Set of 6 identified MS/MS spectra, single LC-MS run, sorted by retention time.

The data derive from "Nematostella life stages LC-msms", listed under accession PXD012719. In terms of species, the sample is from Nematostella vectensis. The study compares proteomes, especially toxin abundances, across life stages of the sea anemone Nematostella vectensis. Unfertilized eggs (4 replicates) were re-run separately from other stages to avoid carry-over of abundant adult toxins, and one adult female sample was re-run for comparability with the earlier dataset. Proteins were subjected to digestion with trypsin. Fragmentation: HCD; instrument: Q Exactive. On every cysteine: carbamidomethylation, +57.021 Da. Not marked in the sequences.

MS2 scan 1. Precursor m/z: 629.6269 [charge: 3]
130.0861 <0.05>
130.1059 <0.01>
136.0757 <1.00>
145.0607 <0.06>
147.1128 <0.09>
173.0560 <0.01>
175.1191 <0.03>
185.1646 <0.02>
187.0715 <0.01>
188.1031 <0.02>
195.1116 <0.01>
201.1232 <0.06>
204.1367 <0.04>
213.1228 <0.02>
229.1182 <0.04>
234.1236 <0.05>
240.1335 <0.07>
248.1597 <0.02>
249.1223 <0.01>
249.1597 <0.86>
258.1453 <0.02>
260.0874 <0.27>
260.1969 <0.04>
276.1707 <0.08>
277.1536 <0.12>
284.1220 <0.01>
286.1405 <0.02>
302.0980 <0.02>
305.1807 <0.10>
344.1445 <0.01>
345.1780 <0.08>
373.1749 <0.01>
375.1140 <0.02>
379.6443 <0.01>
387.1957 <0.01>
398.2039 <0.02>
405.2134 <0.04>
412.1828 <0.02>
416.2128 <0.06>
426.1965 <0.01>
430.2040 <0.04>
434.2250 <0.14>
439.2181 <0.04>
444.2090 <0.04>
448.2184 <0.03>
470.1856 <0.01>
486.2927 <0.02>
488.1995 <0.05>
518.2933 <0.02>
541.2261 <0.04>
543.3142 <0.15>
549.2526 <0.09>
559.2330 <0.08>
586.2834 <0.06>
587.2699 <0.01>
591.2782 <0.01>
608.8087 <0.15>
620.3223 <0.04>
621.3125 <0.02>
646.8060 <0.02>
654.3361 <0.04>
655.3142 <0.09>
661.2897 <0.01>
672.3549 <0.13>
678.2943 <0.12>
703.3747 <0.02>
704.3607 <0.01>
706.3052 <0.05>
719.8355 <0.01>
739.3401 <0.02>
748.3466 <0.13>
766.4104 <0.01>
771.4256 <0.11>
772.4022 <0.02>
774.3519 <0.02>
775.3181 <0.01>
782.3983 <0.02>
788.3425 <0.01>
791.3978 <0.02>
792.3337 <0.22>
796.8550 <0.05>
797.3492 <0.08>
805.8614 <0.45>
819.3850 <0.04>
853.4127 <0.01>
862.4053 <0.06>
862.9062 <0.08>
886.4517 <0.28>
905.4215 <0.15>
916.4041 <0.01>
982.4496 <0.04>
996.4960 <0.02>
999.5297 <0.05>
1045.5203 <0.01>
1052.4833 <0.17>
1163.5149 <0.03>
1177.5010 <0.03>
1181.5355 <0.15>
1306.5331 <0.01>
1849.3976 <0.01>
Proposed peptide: YIDGEKEFLNEDEGTK [0.99]
Theoretical neutral mass: 1885.8582 Da
Intensity explained: 66%
Organism: Nematostella vectensis
Fragment matches: y1 +K at 147.11, y2 +T at 248.16, y3 +G at 305.18, y4 +E at 434.23, y5 +D at 549.25, y6 +E at 678.29, y7 +N at 792.33, y8 +L at 905.42, y9 +F at 1052.48, y10 +E at 1181.54, y10++ at 591.28, y11++ +K at 655.31, y12++ +E at 719.84, y13++ +G at 748.35, y14++ +D at 805.86, y15++ +I at 862.41, b2 +YI at 277.15, b8 at 982.45, y1-NH3 at 130.09, y4-H2O at 416.21, y7-NH3 at 775.32, y8-H2O++ at 444.21, y10-H2O at 1163.51, y11-NH3++ at 646.81, y13-H2O++ at 739.34, y14-H2O++ at 796.86, y14-NH3++ at 797.35, b11-NH3++ at 661.29, a2 at 249.16, int(DG-CO) at 145.06, int(DG) at 173.06, int(GE) at 187.07, int(ID-CO) at 201.12, int(ID) at 229.12, int(EK-H2O) at 240.13, int(EK) at 258.15, int(IDG) at 286.14, int(DGE) at 302.10, int(KEF) at 405.21, int(KEFL) at 518.29, imm. Y at 136.08, y15++ iso1 at 862.91

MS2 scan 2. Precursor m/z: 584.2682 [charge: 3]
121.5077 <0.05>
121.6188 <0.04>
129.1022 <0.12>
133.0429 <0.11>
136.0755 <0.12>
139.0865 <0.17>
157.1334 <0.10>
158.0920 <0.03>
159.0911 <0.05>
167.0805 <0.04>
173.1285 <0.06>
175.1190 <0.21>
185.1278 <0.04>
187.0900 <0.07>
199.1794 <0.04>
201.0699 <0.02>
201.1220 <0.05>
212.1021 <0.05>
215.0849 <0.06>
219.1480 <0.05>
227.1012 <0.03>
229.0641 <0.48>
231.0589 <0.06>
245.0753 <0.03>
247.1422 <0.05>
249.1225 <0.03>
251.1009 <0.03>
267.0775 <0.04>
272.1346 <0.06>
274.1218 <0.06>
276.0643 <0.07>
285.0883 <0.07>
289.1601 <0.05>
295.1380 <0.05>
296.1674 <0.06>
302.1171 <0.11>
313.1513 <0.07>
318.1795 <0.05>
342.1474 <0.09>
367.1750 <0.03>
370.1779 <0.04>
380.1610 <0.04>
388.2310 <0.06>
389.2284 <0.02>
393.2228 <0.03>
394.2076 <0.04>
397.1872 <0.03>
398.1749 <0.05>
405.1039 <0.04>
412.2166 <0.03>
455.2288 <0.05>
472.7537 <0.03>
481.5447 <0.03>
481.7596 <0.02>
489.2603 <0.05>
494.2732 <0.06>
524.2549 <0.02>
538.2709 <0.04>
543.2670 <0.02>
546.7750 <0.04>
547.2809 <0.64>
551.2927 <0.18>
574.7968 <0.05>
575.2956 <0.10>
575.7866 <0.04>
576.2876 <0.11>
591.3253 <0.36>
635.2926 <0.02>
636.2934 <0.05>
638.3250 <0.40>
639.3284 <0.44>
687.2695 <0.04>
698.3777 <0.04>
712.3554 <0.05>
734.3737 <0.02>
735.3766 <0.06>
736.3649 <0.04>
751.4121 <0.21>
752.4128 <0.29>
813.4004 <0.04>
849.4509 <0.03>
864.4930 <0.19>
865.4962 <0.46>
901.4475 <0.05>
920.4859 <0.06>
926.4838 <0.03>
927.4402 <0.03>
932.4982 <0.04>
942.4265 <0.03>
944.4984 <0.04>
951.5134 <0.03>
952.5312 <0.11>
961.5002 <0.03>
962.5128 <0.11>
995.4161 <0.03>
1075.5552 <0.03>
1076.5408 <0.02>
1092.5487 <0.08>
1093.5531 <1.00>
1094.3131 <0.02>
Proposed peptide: LAPNTVCDECPTFAR [0.90]
Theoretical neutral mass: 1749.7814 Da
Intensity explained: 11%
Organism: Nematostella vectensis
Fragment matches: y1 +R at 175.12, y3 +FA at 393.22, y4 +T at 494.27, y5 +P at 591.33, y5++ at 296.17, y8 +DEC at 995.42, b2 +LA at 185.13, y1-NH3 at 158.09, y6-H2O++ at 367.18, a2 at 157.13, imm. C(cam) at 133.04

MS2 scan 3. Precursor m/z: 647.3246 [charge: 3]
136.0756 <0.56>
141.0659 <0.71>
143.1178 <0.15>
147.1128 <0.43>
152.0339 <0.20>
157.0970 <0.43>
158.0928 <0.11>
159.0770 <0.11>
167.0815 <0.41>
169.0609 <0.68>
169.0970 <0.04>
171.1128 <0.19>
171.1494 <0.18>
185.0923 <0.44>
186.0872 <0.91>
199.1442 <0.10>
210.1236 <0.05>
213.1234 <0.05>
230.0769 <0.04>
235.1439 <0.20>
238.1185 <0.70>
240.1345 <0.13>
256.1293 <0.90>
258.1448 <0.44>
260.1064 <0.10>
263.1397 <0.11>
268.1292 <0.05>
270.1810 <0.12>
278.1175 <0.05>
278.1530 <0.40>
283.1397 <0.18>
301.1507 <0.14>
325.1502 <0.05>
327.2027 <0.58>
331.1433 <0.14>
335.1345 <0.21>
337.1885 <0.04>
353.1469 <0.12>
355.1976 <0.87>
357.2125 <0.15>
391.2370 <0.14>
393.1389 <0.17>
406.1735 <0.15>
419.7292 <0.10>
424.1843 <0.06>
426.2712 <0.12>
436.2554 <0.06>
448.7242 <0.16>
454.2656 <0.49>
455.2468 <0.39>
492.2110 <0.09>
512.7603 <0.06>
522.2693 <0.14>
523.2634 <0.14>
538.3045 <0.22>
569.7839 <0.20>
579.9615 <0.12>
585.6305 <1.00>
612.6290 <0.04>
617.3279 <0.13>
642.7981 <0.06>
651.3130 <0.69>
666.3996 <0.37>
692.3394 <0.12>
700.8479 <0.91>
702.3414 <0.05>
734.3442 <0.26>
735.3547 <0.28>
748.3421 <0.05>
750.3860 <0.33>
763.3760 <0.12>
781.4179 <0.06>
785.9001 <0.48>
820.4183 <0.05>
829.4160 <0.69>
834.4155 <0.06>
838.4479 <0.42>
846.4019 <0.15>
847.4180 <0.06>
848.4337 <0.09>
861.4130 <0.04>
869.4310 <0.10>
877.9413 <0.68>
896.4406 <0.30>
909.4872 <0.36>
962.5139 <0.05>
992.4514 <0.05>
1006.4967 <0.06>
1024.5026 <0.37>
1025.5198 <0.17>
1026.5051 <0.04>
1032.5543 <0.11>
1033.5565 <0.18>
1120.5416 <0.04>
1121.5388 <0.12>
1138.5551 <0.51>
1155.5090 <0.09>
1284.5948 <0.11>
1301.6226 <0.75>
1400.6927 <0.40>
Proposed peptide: ANPSAVVYNDAGDKFLMK [0.99]
Theoretical neutral mass: 1938.9509 Da
Intensity explained: 80%
Organism: Nematostella vectensis
Fragment matches: y1 +K at 147.11, y2 +M at 278.15, y3 +L at 391.24, y4 +F at 538.30, y5 +K at 666.40, y7 +GD at 838.45, y7++ at 419.73, y8 +A at 909.49, y8++ at 455.25, y9++ +D at 512.76, y10 +N at 1138.56, y10++ at 569.78, y11 +Y at 1301.62, y11++ at 651.31, y12 +V at 1400.69, y12++ at 700.85, y13++ +V at 750.39, y14++ +A at 785.90, y15++ +S at 829.42, y16++ +P at 877.94, y16+++ at 585.63, b2 +AN at 186.09, b3 +P at 283.14, y9-H2O at 1006.50, y10-H2O at 1120.54, y10-NH3 at 1121.54, y11-NH3 at 1284.59, y11-NH3++ at 642.80, y12-NH3++ at 692.34, y15-H2O++ at 820.42, y16-NH3++ at 869.43, b2-NH3 at 169.06, b4-NH3 at 353.15, b5-NH3 at 424.18, b6-H2O at 522.27, a2 at 158.09, int(SA-H2O) at 141.07, int(AV-CO) at 143.12, int(PS-CO) at 157.10, int(SA) at 159.08, int(PS-H2O) at 167.08, int(AV) at 171.11, int(VV-CO) at 171.15, int(PS) at 185.09, int(VV) at 199.14, int(ND) at 230.08, int(VY-CO) at 235.14, int(PSA-H2O) at 238.12, int(SAV-H2O) at 240.13, int(PSA) at 256.13, int(SAV) at 258.14, int(VY) at 263.14, int(AVV) at 270.18, int(GDK) at 301.15, int(PSAV) at 355.20, int(SAVV) at 357.21, int(YND) at 393.14, int(PSAVV) at 454.27, int(VYND) at 492.21, int(PSAVVY) at 617.33, imm. Y at 136.08

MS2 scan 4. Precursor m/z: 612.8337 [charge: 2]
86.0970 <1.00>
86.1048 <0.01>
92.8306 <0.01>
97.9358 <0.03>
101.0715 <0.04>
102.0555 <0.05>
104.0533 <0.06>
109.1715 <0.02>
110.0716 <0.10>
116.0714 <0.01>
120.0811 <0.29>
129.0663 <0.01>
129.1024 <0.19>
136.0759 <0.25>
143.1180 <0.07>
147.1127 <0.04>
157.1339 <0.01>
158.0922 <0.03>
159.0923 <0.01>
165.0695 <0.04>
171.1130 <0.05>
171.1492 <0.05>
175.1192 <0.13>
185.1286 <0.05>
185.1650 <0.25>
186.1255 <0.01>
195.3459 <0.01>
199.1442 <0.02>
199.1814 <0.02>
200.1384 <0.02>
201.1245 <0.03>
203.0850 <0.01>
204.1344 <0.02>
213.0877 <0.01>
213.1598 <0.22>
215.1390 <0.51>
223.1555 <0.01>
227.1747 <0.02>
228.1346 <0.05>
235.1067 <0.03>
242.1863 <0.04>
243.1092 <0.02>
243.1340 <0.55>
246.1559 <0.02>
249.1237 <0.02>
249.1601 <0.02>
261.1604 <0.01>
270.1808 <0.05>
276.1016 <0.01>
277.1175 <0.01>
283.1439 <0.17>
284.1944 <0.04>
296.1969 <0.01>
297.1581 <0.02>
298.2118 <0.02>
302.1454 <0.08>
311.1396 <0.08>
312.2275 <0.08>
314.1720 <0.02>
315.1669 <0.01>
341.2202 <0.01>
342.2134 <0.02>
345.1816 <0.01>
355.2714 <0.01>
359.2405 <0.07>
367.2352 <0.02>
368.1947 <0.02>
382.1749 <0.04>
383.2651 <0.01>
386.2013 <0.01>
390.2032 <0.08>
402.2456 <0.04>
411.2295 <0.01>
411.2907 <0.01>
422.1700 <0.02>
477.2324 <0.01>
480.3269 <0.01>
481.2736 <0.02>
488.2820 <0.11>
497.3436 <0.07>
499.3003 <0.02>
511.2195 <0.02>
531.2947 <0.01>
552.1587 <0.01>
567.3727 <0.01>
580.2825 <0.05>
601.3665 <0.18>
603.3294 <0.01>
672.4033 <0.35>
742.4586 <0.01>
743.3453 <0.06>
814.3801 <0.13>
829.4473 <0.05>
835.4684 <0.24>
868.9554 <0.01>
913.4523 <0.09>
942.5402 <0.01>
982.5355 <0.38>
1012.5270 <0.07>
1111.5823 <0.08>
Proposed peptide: IEFYAIEIAR [0.99]
Theoretical neutral mass: 1223.6550 Da
Intensity explained: 64%
Organism: Nematostella vectensis
Fragment matches: y1 +R at 175.12, y2 +A at 246.16, y3 +I at 359.24, y4 +E at 488.28, y5 +I at 601.37, y6 +A at 672.40, y7 +Y at 835.47, y8 +F at 982.54, y9 +E at 1111.58, b2 +IE at 243.13, b3 +F at 390.20, y1-NH3 at 158.09, y3-NH3 at 342.21, a2 at 215.14, int(AI-CO) at 157.13, int(AI) at 185.13, int(YA) at 235.11, int(EF-CO) at 249.12, int(EF) at 277.12, int(FY-CO) at 283.14, int(FY) at 311.14, int(AIE) at 314.17, int(FYA) at 382.17, int(YAIE) at 477.23, int(EFYA) at 511.22, imm. L/I at 86.10, imm. E at 102.06, imm. F at 120.08, imm. Y at 136.08

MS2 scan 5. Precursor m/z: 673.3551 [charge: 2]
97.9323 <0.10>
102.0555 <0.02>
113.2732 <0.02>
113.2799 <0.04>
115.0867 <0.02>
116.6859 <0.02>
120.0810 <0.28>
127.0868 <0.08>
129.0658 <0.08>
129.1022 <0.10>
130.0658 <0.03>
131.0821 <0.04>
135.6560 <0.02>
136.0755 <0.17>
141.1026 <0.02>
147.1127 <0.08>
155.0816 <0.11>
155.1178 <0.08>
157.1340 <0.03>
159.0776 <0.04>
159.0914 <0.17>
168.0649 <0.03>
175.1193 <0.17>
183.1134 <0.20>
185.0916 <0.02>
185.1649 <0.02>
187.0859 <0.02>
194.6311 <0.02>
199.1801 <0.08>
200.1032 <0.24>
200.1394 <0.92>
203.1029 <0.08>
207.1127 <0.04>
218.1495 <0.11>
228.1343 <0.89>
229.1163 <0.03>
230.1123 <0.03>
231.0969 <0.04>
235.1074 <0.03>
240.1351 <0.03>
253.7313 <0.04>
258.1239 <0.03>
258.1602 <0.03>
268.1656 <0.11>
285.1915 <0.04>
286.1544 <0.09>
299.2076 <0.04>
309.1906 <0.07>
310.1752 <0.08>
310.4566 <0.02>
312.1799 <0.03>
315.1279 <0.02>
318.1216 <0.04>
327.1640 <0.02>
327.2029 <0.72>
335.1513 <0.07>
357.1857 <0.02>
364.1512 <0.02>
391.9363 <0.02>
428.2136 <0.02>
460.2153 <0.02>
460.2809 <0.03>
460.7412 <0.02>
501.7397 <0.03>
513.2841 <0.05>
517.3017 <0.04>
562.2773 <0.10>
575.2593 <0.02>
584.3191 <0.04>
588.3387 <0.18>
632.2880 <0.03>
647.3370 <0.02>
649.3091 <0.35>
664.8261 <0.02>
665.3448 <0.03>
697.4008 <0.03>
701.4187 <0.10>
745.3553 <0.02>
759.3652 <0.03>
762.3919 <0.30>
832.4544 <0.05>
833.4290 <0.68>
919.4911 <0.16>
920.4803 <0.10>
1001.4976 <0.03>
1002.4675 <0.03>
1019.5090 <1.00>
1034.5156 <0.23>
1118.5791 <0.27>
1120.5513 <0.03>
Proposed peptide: NLVWALSNLCR [0.99]
Theoretical neutral mass: 1344.6972 Da
Intensity explained: 61%
Organism: Nematostella vectensis
Fragment matches: y1 +R at 175.12, y2 +C at 335.15, y4 +NL at 562.28, y5 +S at 649.31, y6 +L at 762.39, y7 +A at 833.43, y8 +W at 1019.51, y9 +V at 1118.58, b2 +NL at 228.13, b3 +V at 327.20, b4 +W at 513.28, b5 +A at 584.32, b6 +L at 697.40, y2-NH3 at 318.12, y5-NH3 at 632.29, y8-H2O at 1001.50, y8-NH3++ at 501.74, b3-H2O at 309.19, b3-NH3 at 310.18, a2 at 200.14, a3 at 299.21, int(WA) at 258.12, int(VW-CO) at 258.16, int(VW) at 286.15, imm. W at 159.09

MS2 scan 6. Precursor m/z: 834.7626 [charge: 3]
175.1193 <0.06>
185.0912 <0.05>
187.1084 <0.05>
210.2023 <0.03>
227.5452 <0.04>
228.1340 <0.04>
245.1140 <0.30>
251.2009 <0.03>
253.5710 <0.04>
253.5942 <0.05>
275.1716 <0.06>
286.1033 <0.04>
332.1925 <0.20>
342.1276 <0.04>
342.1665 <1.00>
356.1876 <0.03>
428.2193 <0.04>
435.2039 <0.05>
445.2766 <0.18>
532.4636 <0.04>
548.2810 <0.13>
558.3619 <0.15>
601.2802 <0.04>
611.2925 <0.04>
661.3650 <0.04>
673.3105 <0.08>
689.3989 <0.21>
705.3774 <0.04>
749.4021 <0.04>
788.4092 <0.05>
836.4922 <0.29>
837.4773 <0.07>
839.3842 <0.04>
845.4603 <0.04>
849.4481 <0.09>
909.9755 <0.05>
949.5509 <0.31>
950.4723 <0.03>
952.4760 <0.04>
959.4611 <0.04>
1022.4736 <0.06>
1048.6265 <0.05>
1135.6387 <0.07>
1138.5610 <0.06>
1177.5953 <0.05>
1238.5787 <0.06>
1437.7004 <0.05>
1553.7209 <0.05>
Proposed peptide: LRDCGAYITTSESVLFMLLGGAK [0.90]
Theoretical neutral mass: 2501.2658 Da
Intensity explained: 32%
Organism: Nematostella vectensis
Fragment matches: y3 +GAK at 275.17, y4 +G at 332.19, y5 +L at 445.28, y6 +L at 558.36, y7 +M at 689.40, y9 +LF at 949.55, y10 +V at 1048.63, y11 +S at 1135.64, b6 at 673.31, b11 at 1238.58, b14 +ESV at 1553.72, b11-NH3++ at 611.29, int(LGG) at 228.13